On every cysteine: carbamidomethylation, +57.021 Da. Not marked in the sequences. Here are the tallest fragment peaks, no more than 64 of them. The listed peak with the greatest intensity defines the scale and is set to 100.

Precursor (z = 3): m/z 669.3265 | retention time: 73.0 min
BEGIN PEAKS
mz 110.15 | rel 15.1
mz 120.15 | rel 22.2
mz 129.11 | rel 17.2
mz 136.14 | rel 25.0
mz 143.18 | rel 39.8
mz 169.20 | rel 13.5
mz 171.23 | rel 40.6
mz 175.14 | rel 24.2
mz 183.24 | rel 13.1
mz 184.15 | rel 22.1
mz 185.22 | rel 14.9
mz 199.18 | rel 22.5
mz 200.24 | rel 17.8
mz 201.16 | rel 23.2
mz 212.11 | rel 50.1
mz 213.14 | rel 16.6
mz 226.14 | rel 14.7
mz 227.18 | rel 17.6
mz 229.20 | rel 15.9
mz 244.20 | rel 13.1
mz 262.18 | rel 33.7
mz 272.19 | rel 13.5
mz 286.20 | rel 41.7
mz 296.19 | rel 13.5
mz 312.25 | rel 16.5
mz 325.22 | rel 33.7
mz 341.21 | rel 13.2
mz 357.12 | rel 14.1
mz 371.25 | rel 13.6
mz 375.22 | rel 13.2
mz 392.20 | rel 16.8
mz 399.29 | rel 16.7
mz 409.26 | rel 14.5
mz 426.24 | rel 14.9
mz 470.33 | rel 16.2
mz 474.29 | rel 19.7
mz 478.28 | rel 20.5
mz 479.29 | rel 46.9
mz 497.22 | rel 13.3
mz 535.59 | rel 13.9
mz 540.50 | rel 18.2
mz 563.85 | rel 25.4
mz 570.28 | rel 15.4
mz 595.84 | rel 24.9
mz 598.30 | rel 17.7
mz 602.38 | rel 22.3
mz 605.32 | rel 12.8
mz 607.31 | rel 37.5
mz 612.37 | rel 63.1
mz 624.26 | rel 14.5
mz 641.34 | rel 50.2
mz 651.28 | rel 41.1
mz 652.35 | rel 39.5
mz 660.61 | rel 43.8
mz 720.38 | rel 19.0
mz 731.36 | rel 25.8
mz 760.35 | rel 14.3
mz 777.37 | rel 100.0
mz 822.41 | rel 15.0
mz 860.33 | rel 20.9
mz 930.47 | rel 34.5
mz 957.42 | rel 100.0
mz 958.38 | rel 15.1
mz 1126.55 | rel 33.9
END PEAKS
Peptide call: GIDIYYPNLPEEQANNR, almost certain
Modified residues: none; Formula: C88H132N24O30; Calculated mass: 2004.9541 Da; Error: +1.8 ppm; Neutral mass: 2004.958 Da
Peak identities:
* 175.14 = y1
* 474.29 = y4
* 602.38 = y5
* 731.36 = y6
* 860.33 = y7
* 957.42 = y8
* 479.29 = y8 2+
* 641.34 = y11 2+
* 171.23 = b2
* 286.20 = b3
* 399.29 = b4
* 822.41 = b7
* 272.19 = y2-NH3
* 143.18 = a2
* 371.25 = a4
* 136.14 = imm(Y)
* 958.38 = y8 isotope

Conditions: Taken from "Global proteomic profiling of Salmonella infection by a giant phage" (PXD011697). organism=Salmonella phage SPN3US. Recorded for this sample: material: cells; medium: M9CA medium with glucose. The digesting enzyme was trypsin. The instrument used was Orbitrap Fusion Lumos. MS2 resolution: low (0.5 m/z tolerance).